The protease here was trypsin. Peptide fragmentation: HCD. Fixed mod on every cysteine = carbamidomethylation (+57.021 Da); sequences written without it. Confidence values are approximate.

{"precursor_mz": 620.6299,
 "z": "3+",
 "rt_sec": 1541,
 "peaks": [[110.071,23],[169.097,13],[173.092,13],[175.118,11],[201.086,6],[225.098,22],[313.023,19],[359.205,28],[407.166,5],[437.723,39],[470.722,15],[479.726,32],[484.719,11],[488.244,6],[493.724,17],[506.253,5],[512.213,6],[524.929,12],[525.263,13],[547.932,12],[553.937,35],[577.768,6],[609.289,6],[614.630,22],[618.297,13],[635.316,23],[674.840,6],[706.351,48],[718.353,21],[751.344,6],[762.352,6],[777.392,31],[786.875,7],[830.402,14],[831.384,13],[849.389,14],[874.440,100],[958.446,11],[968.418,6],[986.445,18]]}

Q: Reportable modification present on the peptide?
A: Nope.

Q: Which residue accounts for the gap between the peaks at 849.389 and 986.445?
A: With a residue mass of 137.059, histidine (H) matches the gap of 137.056.

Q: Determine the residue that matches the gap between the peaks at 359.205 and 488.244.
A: The spacing comes out at 129.039. That corresponds to glutamate (E), residue mass 129.043.

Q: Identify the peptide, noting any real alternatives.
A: AESHSLHSHPAAFEPSR (confidence 99%)

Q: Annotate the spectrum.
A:
- 110.071: H immonium
- 169.097: internal PA
- 173.092: a2
- 175.118: y1
- 201.086: b2
- 225.098: internal SH
- 359.205: y3
- 407.166: b4-H2O
- 437.723: y8(2+)
- 484.719: b9-H2O(2+)
- 488.244: y4
- 493.724: b9(2+)
- 506.253: y9(2+)
- 512.213: b5
- 524.929: y14(3+)
- 525.263: y14(3+)+i
- 553.937: y15(3+)
- 577.768: b11(2+)
- 609.289: y11-H2O(2+)
- 614.630: p-H2O(3+)
- 618.297: y11(2+)
- 635.316: y5
- 674.840: y12(2+)
- 706.351: y6
- 718.353: y13(2+)
- 751.344: b14(2+)
- 762.352: b7
- 777.392: y7
- 786.875: y14(2+)
- 830.402: y15(2+)
- 849.389: b8
- 874.440: y8
- 958.446: a9
- 986.445: b9